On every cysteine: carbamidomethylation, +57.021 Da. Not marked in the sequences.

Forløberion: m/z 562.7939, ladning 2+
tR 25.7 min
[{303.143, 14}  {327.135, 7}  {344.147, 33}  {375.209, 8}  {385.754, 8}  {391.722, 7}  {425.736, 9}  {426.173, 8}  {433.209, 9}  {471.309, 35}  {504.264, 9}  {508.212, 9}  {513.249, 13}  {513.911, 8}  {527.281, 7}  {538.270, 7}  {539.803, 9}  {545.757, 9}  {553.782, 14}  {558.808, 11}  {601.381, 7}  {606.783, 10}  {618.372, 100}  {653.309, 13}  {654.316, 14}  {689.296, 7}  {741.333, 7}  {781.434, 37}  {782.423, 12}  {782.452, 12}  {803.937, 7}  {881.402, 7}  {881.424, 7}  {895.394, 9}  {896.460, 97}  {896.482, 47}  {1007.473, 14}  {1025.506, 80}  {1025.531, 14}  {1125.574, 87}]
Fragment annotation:
ion	m/z
y5	618.372
y7	896.460
y8	1025.506
y6	781.434
y4	471.309
b3	344.147
prec-H2O++	553.782
y8++	513.249
b7	881.424
Proposed peptide: VEDYFARPK
Conf.: firm, 99%
Modifications: none
Calculated monoisotopic mass: 1123.5662 Da
Matched intensity: 51%
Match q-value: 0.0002
Precursor neutral mass: 1123.573 Da
Order taken from the database: A6-R7, P8-K9

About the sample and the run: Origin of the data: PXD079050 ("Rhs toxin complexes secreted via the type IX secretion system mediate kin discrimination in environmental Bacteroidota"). The sample material stems from Chryseobacterium nematophagum. The sample: material: culture supernatant (secreted proteins); genotype: wild type; time: overnight culture; extract: TCA precipitation. The proteins underwent trypsin digestion. Instrument of acquisition: timsTOF HT.